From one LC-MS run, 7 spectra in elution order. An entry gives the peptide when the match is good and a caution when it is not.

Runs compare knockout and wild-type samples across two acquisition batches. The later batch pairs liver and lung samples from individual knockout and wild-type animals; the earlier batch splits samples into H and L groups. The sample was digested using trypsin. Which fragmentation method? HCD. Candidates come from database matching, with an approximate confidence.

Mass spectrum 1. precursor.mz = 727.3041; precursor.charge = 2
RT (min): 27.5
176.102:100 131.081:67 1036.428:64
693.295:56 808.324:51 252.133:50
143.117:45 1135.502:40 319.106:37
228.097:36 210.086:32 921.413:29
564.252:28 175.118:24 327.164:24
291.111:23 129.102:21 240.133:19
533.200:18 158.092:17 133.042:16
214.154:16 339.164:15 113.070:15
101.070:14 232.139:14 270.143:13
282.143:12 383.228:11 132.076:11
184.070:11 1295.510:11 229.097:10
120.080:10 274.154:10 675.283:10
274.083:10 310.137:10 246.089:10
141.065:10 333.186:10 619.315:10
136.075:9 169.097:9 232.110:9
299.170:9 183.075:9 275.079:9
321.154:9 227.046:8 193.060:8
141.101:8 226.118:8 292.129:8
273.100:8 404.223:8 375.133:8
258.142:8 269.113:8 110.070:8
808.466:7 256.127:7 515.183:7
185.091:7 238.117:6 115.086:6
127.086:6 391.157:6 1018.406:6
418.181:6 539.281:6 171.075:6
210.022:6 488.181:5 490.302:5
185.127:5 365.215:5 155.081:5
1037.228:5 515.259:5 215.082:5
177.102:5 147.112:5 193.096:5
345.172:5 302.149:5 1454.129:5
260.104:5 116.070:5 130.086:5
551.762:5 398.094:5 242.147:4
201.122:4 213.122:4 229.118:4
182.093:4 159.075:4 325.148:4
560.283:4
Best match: [Carbamidomethyl]-TC[Carbamidomethyl]VDIDEC[Carbamidomethyl]ATGR
Match confidence: fair
Fragment matches: 175.118 = y1 | 232.139 = y2 | 333.186 = y3 | 404.223 = y4 | 564.252 = y5 | 693.295 = y6 | 808.324 = y7 | 921.413 = y8 | 1036.428 = y9 | 1135.502 = y10 | 1295.510 = y11 | 159.075 = b1 | 319.106 = b2 | 418.181 = b3 | 533.200 = b4 | 158.092 = y1-NH3 | 675.283 = y6-H2O | 1018.406 = y9-H2O | 515.183 = b4-H2O | 131.081 = a1 | 291.111 = a2 | 375.133 = internal-C[Carbamidomethyl]VD | 133.042 = imm(C(cam))

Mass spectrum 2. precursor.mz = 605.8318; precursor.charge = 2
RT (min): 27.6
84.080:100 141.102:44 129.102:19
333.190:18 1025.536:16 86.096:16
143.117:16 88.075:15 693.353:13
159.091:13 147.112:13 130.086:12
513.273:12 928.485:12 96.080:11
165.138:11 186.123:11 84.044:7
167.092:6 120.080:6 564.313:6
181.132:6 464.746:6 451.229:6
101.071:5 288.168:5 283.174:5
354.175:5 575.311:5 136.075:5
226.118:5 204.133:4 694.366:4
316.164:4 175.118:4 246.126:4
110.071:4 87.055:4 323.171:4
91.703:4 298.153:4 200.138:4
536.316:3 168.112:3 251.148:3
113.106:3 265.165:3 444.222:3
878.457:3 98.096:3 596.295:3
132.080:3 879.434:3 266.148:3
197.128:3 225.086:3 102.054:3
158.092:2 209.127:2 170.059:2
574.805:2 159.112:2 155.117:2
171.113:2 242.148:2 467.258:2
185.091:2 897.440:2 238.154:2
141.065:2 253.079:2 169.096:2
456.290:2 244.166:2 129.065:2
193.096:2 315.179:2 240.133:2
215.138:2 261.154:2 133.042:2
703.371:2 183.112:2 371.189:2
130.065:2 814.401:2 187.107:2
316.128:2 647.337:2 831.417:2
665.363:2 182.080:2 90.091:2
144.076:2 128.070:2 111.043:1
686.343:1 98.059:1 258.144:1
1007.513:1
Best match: [Carbamidomethyl]-KPPQQLEWK
Match confidence: good
Elemental formula: C56H87N15O15; Monoisotopic mass: 1209.6506 Da; Cleavages seen: 6 of 8
Fragment matches: 147.112 = y1 | 333.190 = y2 | 575.311 = y4 | 703.371 = y5 | 928.485 = y7 | 464.746 = y7++ | 1025.536 = y8 | 513.273 = y8++ | 186.123 = b1 | 283.174 = b2 | 878.457 = b7 | 129.102 = y1-H2O | 130.086 = y1-NH3 | 315.179 = y2-H2O | 316.164 = y2-NH3 | 444.222 = y3-H2O | 686.343 = y5-NH3 | 814.401 = y6-NH3 | 1007.513 = y8-H2O | 265.165 = b2-H2O | 266.148 = b2-NH3 | 323.171 = internal-PPQ | 354.175 = internal-PQQ | 371.189 = internal-QLE | 451.229 = internal-PPQQ | 467.258 = internal-PQQL | 564.313 = internal-PPQQL | 693.353 = internal-PPQQLE | 84.044 = imm(E-H2O) | 84.080 = imm(K-NH3) | 86.096 = imm(L/I) | 101.071 = imm(Q) | 102.054 = imm(E) | 159.091 = imm(W)

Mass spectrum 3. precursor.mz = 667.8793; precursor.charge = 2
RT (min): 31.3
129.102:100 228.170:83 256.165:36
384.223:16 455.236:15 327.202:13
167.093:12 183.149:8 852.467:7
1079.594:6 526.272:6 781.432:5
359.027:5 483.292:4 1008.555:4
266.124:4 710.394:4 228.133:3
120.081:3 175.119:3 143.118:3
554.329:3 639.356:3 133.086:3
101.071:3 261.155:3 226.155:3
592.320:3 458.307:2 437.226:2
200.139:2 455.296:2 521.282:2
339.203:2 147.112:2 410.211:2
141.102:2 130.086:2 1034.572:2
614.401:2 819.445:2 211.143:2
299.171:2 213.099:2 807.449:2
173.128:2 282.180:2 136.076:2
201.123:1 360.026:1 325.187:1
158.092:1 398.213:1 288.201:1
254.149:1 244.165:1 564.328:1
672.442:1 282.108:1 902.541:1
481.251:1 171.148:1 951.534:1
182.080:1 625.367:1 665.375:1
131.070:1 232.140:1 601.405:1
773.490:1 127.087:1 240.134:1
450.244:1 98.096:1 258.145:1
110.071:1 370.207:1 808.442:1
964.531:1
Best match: LNVGGLAH[Carbamidomethyl]EVLR
Match confidence: tentative
Fragment matches: 175.119 = y1 | 288.201 = y2 | 710.394 = y5 | 781.432 = y6 | 951.534 = y8 | 1008.555 = y9 | 228.133 = b2 | 327.202 = b3 | 384.223 = b4 | 554.329 = b6 | 625.367 = b7 | 819.445 = b8 | 158.092 = y1-NH3 | 200.139 = a2 | 110.071 = imm(H)

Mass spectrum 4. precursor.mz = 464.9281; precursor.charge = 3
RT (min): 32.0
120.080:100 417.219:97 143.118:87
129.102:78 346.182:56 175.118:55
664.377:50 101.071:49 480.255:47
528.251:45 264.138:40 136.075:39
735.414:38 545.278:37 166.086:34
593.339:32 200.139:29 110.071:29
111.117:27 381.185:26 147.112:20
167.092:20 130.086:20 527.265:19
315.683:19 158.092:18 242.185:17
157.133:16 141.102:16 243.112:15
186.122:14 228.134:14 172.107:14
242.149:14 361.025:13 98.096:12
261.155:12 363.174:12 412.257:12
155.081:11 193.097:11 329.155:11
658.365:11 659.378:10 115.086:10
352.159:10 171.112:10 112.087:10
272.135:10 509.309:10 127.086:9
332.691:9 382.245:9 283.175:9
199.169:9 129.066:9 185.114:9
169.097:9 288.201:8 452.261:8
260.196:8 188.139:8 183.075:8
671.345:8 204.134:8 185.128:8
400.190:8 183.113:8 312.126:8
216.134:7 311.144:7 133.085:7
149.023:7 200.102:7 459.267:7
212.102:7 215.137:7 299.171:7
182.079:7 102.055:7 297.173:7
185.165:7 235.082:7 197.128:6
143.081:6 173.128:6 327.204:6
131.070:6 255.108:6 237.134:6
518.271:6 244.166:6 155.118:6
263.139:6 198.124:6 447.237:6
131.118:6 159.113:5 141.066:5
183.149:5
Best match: VSH[Carbamidomethyl]VLAALQAGNR
Match confidence: tentative
Close rivals: [Carbamidomethyl]-VSHVLAALQAGNR [speculative]
Same sequence; the site is what is uncertain.
Fragment matches, assuming the first: 175.118 = y1 | 346.182 = y3 | 417.219 = y4 | 545.278 = y5 | 658.365 = y6 | 381.185 = b3 | 480.255 = b4 | 593.339 = b5 | 297.173 = b5++ | 664.377 = b6 | 332.691 = b6++ | 735.414 = b7 | 158.092 = y1-NH3 | 272.135 = y2-NH3 | 329.155 = y3-NH3 | 400.190 = y4-NH3 | 528.251 = y5-NH3 | 169.097 = b2-H2O | 363.174 = b3-H2O | 159.113 = a2 | 452.261 = a4 | 101.071 = imm(Q) | 110.071 = imm(H) | 112.087 = imm(R-NH3)

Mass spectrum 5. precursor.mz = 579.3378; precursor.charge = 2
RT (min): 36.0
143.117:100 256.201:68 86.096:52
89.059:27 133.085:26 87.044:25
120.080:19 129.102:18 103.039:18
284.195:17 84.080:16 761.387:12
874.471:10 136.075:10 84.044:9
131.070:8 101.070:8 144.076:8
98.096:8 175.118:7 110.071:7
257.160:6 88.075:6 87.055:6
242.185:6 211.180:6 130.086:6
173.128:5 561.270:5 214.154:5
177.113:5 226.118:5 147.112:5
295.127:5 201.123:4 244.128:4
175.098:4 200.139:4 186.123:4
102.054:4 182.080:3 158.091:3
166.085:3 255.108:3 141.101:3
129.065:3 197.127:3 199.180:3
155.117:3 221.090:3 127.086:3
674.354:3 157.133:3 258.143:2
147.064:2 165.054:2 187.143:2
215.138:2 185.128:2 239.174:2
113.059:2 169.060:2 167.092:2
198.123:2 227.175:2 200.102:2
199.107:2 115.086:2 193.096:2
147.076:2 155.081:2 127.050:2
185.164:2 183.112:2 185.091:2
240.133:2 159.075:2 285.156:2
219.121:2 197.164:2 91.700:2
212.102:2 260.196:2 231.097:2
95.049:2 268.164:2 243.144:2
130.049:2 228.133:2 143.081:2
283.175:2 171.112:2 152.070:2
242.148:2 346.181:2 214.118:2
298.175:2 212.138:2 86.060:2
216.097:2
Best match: [Carbamidomethyl]-LLISLSQGNR
Match confidence: fair
Fragment matches: 175.118 = y1 | 346.181 = y3 | 561.270 = y5 | 674.354 = y6 | 761.387 = y7 | 874.471 = y8 | 171.112 = b1 | 284.195 = b2 | 158.091 = y1-NH3 | 143.117 = a1 | 256.201 = a2 | 173.128 = internal-IS-CO | 183.112 = internal-IS-H2O | 199.180 = internal-LI-CO | 201.123 = internal-IS | 216.097 = internal-SQ | 227.175 = internal-LI | 84.044 = imm(Q-NH3) | 86.096 = imm(L/I) | 87.055 = imm(N) | 101.070 = imm(Q)

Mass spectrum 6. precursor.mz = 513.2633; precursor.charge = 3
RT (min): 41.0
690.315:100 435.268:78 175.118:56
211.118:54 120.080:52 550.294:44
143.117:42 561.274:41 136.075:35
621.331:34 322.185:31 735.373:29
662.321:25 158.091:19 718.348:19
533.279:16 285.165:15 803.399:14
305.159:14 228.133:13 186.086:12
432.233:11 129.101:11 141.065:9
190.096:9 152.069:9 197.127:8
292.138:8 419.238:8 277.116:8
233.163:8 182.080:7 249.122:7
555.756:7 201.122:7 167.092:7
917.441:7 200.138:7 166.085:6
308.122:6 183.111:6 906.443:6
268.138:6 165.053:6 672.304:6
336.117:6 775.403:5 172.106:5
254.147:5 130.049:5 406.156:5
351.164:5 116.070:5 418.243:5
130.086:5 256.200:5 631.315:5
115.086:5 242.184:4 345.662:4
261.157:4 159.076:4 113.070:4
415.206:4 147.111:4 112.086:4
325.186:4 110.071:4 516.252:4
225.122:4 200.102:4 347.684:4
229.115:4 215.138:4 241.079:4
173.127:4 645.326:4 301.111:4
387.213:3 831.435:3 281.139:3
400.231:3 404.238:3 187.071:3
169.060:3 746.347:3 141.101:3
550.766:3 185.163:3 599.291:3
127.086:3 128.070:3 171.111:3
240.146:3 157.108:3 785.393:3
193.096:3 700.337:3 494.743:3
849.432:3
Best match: [Carbamidomethyl]-ARFEELNADLFR
Match confidence: fair
Fragment matches: 175.118 = y1 | 322.185 = y2 | 435.268 = y3 | 550.294 = y4 | 621.331 = y5 | 735.373 = y6 | 285.165 = b2 | 432.233 = b3 | 561.274 = b4 | 281.139 = b4++ | 690.315 = b5 | 345.662 = b5++ | 803.399 = b6 | 917.441 = b7 | 494.743 = b8++ | 157.108 = y1-H2O | 158.091 = y1-NH3 | 305.159 = y2-NH3 | 418.243 = y3-NH3 | 718.348 = y6-NH3 | 831.435 = y7-NH3 | 268.138 = b2-NH3 | 415.206 = b3-NH3 | 672.304 = b5-H2O | 785.393 = b6-H2O | 404.238 = a3 | 533.279 = a4 | 662.321 = a5 | 775.403 = a6 | 159.076 = internal-AD-CO | 186.086 = internal-NA | 187.071 = internal-AD | 200.138 = internal-LN-CO | 201.122 = internal-DL-CO | 228.133 = internal-LN | 229.115 = internal-DL | 233.163 = internal-LF-CO | 249.122 = internal-FE-CO | 261.157 = internal-LF | 277.116 = internal-FE | 301.111 = internal-NAD | 406.156 = internal-FEE | 112.086 = imm(R-NH3) | 120.080 = imm(F)

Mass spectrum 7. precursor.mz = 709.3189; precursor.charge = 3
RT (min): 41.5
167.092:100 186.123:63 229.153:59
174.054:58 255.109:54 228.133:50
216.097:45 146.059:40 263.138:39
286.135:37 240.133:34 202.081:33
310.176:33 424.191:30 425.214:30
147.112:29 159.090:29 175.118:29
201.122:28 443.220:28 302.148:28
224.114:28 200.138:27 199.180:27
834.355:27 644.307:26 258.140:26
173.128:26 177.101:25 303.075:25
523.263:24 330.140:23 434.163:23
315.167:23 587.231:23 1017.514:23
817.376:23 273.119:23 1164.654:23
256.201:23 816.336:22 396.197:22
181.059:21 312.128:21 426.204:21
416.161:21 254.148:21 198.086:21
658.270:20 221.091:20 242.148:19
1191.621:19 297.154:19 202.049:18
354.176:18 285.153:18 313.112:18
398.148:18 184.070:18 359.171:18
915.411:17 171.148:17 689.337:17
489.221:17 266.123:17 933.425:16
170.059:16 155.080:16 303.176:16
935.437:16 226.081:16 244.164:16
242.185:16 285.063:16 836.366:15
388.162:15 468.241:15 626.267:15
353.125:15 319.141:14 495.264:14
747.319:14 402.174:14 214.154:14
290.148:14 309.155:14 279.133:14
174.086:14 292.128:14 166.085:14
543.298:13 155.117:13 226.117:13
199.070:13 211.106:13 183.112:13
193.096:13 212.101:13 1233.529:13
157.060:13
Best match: unassigned